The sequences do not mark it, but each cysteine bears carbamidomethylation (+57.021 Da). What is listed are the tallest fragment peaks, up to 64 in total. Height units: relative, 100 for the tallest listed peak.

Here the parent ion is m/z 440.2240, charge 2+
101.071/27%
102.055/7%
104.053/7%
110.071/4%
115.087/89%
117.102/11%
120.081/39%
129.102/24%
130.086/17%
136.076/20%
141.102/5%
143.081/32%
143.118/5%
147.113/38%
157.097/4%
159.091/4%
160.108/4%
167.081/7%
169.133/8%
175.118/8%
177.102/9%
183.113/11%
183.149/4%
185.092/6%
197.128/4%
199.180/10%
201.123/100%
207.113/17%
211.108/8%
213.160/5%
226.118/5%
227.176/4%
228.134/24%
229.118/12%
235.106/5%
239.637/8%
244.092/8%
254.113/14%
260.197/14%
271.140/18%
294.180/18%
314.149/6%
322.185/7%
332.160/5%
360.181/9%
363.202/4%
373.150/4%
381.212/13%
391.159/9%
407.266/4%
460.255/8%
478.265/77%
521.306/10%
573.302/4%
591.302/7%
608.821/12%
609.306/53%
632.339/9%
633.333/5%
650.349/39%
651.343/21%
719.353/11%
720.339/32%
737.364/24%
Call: [+43.0058]-VQMPSFK, confident, 99%
Modifications: carbamylation on the N-terminus | Chemical formula: C39H62N10O11S | Theoretical neutral mass: 878.4320 Da | Backbone bonds with an ion: 6 of 6 | Observed mass: 878.433 Da | Order taken from the database: none
Labelled peaks: 101.071 (imm(Q)); 104.053 (imm(M)); 115.087 (a1); 120.081 (imm(F)); 129.102 (y1-18); 130.086 (y1-17); 143.081 (b1); 147.113 (y1); 157.097 (PS-28 internal); 167.081 (PS-18 internal); 185.092 (PS internal); 207.113 (SF-28 internal); 235.106 (SF internal); 239.637 (y4^2); 254.113 (b2-17); 271.140 (b2); 294.180 (y2); 314.149 (PSF-18 internal); 332.160 (PSF internal); 360.181 (y6-18^2); 363.202 (y3-18); 381.212 (y3); 460.255 (y4-18); 478.265 (y4); 609.306 (y5); 719.353 (y6-18); 720.339 (y6-17); 737.364 (y6)

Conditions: The sample is from Homo sapiens. The sample: material: primary fallopian tube epithelial cells. The sample was digested using trypsin. Fragmentation = HCD.